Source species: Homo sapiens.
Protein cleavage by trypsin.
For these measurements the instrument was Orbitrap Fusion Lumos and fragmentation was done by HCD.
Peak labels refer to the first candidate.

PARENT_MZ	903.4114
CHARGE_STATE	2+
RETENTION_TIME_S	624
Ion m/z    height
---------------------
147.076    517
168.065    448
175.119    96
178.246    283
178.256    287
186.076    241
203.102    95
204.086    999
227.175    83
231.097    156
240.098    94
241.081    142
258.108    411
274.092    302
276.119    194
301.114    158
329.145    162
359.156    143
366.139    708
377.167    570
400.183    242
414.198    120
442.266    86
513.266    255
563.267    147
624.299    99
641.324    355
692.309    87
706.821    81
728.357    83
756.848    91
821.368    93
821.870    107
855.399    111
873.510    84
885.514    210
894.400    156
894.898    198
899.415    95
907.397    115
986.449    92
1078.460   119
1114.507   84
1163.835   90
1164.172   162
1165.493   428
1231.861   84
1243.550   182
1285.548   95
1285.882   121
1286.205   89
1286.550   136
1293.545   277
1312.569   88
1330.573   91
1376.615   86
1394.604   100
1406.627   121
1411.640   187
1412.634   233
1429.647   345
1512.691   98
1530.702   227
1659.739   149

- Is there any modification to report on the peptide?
  No, there is none to report.

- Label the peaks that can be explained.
  147.076 is y1 | 276.119 is y2 | 377.167 is y3 | 563.267 is y5 | 692.309 is y6 | 907.397 is y8 | 1078.460 is y10 | 1165.493 is y11 | 1293.545 is y12 | 1406.627 is y13 | 329.145 is b3 | 400.183 is b4 | 513.266 is b5 | 641.324 is b6 | 728.357 is b7 | 899.415 is b9 | 986.449 is b10 | 1114.507 is b11 | 1243.550 is b12 | 1330.573 is b13 | 1429.647 is b14 | 1530.702 is b15 | 1659.739 is b16 | 258.108 is y2-H2O | 359.156 is y3-H2O | 624.299 is b6-NH3 | 1312.569 is b13-H2O | 1411.640 is b14-H2O | 1412.634 is b14-NH3 | 1512.691 is b15-H2O | 894.400 is precursor-H2O(2+) | 894.898 is precursor-NH3(2+) | 203.102 is internal TE-CO | 231.097 is internal TE | 301.114 is internal DNA | 414.198 is internal DNAL

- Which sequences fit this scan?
  VDNALQSGNSQESVTEQ (confident)

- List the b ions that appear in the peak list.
  b3, b4, b5, b6, b7, b9, b10, b11, b12, b13, b14, b15 and b16.

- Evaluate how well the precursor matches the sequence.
  Expected m/z 903.4110; deviation +0.4 ppm.

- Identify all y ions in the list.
  y1, y2, y3, y5, y6, y8, y10, y11, y12 and y13.